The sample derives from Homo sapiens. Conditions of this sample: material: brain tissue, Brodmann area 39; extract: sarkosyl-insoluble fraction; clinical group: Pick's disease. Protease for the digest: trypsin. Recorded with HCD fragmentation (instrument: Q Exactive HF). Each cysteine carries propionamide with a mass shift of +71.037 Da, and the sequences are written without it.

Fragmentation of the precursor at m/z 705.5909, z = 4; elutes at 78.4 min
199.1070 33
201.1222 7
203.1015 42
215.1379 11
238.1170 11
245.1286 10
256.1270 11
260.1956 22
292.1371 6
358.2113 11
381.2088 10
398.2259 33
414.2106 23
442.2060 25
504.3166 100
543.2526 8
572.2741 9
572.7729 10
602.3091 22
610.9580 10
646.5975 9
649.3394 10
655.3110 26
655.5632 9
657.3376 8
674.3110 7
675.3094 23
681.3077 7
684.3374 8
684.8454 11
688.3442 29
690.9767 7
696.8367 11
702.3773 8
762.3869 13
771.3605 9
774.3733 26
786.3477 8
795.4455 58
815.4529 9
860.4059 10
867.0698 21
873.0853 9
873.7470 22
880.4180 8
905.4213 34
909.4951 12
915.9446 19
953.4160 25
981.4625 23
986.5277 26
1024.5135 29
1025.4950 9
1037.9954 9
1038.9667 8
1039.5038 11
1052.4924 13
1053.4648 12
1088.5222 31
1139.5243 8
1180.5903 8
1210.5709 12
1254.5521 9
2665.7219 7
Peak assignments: 260.1956: y2; 504.3166: y4; 795.4455: y7; 398.2259: y7^2+; 909.4951: y8; 1024.5135: y9; 1180.5903: y11; 981.4625: y17^2+; 1037.9954: y18^2+; 1088.5222: y19^2+; 873.0853: y23^3+; 203.1015: b2; 696.8367: y13-NH3^2+; 238.1170: int PTG-H2O; 256.1270: int PTG; 292.1371: int PGH; 358.2113: int PFI; 442.2060: int PTGW; 543.2526: int PTGWT; 649.3394: int PGHPFI
Candidate: TTPTGWTLDQCIQTGVDNPGHPFIK with a sodium ion in place of a proton (+21.982 Da); the site is not settled
Confidence: low
Next best: n/a
Neutral mass: 2818.334 Da